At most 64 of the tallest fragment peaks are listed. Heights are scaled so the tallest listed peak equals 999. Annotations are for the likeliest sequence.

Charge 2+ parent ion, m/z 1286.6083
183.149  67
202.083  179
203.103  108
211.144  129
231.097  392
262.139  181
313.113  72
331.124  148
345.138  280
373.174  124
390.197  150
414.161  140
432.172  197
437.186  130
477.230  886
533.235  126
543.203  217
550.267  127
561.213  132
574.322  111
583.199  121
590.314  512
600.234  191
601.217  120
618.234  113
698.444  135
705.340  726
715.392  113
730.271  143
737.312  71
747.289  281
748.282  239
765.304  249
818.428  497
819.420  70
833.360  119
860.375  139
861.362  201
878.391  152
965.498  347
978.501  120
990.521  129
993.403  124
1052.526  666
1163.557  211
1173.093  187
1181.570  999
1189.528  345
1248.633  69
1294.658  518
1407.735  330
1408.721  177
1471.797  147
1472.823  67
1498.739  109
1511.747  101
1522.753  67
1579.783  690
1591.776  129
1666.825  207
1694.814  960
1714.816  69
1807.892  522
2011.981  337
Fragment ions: 202.083 NS internal, 203.103 a2, 231.097 b2, 262.139 y2, 313.113 ENS-H2O internal, 331.124 ENS internal, 345.138 b3, 373.174 y3-NH3, 390.197 y3, 414.161 b4-H2O, 432.172 b4, 477.230 y4, 543.203 b5-H2O, 561.213 b5, 590.314 y5, 618.234 b6, 705.340 y6, 737.312 a7, 747.289 b7-H2O, 748.282 b7-NH3, 765.304 b7, 818.428 y7, 860.375 b8-H2O, 861.362 b8-NH3, 878.391 b8, 965.498 y8, 1052.526 y9, 1163.557 y10-H2O, 1181.570 y10, 1294.658 y11, 1407.735 y12, 1522.753 y13, 1579.783 y14, 1694.814 y15, 1807.892 y16, 2011.981 y18
Leading candidate: TENSEGFIDGDLIESFLDLSQDK, highly likely
Modified residues: none; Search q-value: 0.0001; Protein: DNA damage-binding protein 1 (PSYICH_LOCUS14499, A0A9P0GG15); Taxon: Psylliodes chrysocephalus

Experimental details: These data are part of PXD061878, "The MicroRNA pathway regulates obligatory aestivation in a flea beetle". Derived from Psylliodes chrysocephalus. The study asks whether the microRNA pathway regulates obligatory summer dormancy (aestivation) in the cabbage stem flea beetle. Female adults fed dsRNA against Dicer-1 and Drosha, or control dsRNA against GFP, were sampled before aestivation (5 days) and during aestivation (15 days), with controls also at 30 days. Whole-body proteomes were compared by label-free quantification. Sample conditions: material: whole body, adult females (pool of 4). The peptides come from proteins digested with trypsin. The mass spectrometer used was Q Exactive, with HCD as the fragmentation method.